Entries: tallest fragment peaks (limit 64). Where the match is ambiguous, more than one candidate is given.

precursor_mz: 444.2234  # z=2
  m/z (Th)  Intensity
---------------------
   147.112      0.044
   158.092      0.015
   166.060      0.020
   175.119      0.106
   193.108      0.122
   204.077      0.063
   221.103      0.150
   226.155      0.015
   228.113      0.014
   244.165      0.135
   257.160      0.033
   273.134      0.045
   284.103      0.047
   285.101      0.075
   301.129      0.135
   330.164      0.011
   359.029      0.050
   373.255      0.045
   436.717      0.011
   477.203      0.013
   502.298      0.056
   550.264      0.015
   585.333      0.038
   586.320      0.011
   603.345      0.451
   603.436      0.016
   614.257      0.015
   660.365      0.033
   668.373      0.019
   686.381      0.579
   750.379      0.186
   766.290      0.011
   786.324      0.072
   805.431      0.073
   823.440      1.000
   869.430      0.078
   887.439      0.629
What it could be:
1. HM[Oxidation]TEVVR (0.99)
Mods: oxidation on M2
Error: -0.9 ppm
Bond coverage: 6 of 6
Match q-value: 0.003
Neutral mass: 886.432 Da
Peptide ends: one end was not made by the enzyme
Residues the ladder does not order: none
Labelled peaks: {"158.092": "y1-NH3", "175.119": "y1", "221.103": "b2-CH4SO", "257.160": "y2-NH3", "285.101": "b2", "330.164": "int TEV", "373.255": "y3", "477.203": "int M[Oxidation]TEV", "502.298": "y4", "550.264": "b5-CH4SO", "585.333": "y5-H2O", "586.320": "y5-NH3", "603.345": "y5", "614.257": "b5", "686.381": "y6-CH4SO", "750.379": "y6", "887.439": "parent"}

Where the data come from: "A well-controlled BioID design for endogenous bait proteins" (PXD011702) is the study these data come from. The sample was sourced from Homo sapiens. Sample details: strain: HCT116; material: cells; treatment: doxorubicin and biotin; dose: doxorubicin 1 µM; biotin 50 µM; time: 24 h; medium: McCoy's 5A with dialyzed FBS; extract: streptavidin enrichment of biotinylated proteins. The digesting enzyme was trypsin. Run on Q Exactive. Peaks come from MaxQuant's processed lists, in which most multiply charged fragments are given as 1+.